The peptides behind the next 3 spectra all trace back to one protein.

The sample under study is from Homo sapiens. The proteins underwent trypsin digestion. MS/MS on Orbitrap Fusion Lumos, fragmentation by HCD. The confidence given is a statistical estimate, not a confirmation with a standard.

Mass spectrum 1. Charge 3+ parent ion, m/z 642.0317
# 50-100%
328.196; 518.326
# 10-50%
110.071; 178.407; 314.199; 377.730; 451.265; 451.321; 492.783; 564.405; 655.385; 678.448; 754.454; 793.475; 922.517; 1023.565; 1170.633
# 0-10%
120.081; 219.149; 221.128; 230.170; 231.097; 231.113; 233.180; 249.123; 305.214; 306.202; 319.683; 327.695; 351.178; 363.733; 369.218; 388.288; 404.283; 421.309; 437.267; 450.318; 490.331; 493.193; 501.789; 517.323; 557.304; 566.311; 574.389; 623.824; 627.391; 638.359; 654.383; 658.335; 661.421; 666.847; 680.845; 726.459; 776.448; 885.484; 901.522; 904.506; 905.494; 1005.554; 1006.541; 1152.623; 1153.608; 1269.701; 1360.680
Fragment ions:
451.321	y1 +K(+304.21)
564.405	y2 +L
678.448	y3 +N
793.475	y4 +D
922.517	y5 +E
1023.565	y6 +T
1170.633	y7 +F
1269.701	y8 +V
404.283	b1 +(+304.21)-V
518.326	b2 +N
655.385	b3 +H
328.196	b3(2+)
754.454	b4 +V
377.730	b4(2+)
901.522	b5 +F
451.265	b5(2+)
501.789	b6(2+) +T
566.311	b7(2+) +E
623.824	b8(2+) +D
1360.680	b9 +N
680.845	b9(2+)
661.421	y3-NH3
776.448	y4-NH3
904.506	y5-H2O
905.494	y5-NH3
1005.554	y6-H2O
1006.541	y6-NH3
1152.623	y7-H2O
1153.608	y7-NH3
638.359	b3-NH3
319.683	b3-NH3(2+)
369.218	b4-NH3(2+)
492.783	b6-H2O(2+)
557.304	b7-H2O(2+)
490.331	a2
627.391	a3
726.459	a4
221.128	internal-FT-CO
231.097	internal-TE
231.113	internal-FT-H2O
249.123	internal-FT
351.178	internal-NHV
493.193	internal-FTED
110.071	immonium H
120.081	immonium F
305.214	cleaved tag
Putative IDs:
1. (+304.21)-VNHVFTEDNLK(+304.21), 0.99

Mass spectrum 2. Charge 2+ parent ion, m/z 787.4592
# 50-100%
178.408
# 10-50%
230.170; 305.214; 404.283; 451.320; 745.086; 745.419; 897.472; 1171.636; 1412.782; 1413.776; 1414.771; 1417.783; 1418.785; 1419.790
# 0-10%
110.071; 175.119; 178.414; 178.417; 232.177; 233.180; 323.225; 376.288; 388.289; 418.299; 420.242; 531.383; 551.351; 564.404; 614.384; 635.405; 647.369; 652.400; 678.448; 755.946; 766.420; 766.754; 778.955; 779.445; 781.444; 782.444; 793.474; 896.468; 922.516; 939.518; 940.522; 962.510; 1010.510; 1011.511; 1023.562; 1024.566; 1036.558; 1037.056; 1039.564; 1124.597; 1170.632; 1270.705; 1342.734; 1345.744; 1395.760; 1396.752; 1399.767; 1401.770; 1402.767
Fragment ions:
451.320	y1 +K(+304.21)
564.404	y2 +L
678.448	y3 +N
793.474	y4 +D
922.516	y5 +E
1023.562	y6 +T
1170.632	y7 +F
404.283	b1 +(+304.21)-V
551.351	b2 +F
652.400	b3 +T
781.444	b4 +E
896.468	b5 +D
1010.510	b6 +N
376.288	a1
305.214	cleaved tag
1011.511	b6 M+1
1024.566	y6 M+1
Putative IDs:
1. (+304.21)-VFTEDNLK(+304.21), 0.99

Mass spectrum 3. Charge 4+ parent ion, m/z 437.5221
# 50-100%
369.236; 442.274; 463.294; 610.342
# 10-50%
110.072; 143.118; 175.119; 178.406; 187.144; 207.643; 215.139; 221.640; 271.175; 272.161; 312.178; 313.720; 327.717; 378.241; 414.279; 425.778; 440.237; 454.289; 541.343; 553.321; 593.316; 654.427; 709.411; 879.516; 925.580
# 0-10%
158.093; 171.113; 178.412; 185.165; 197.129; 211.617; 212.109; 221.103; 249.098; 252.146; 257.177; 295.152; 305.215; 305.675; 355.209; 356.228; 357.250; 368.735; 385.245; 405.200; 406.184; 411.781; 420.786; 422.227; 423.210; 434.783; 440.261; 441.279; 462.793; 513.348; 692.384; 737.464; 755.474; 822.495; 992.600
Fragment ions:
175.119	y1 +R
312.178	y2 +H
440.237	y3 +Q
553.321	y4 +L
610.342	y5 +G
305.675	y5(2+)
709.411	y6 +V
355.209	y6(2+)
822.495	y7 +L
879.516	y8 +G
440.261	y8(2+)
992.600	y9 +L
442.274	b1 +(+304.21)-H
221.640	b1(2+)
541.343	b2 +V
271.175	b2(2+)
654.427	b3 +I
327.717	b3(2+)
755.474	b4 +T
378.241	b4(2+)
434.783	b5(2+) +L
925.580	b6 +G
463.294	b6(2+)
158.093	y1-NH3
295.152	y2-NH3
422.227	y3-H2O
423.210	y3-NH3
212.109	y3-NH3(2+)
593.316	y5-NH3
692.384	y6-NH3
737.464	b4-H2O
369.236	b4-H2O(2+)
425.778	b5-H2O(2+)
454.289	b6-H2O(2+)
414.279	a1
513.348	a2
143.118	internal-LG-CO
171.113	internal-LG
187.144	internal-IT-CO
197.129	internal-IT-H2O
215.139	internal-IT
272.161	internal-TLG
385.245	internal-ITLG
110.072	immonium H
305.215	cleaved tag
Putative IDs:
1. (+304.21)-HVITLGLVGLQHR, 0.99

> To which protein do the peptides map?
Amidophosphoribosyltransferase (PPAT, Q06203).

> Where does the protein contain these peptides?
HVITLGLVGLQHR (31-43), VNHVFTEDNLK (70-80), VFTEDNLK (73-80).

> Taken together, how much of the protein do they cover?
24 of 517 residues; coverage 5%.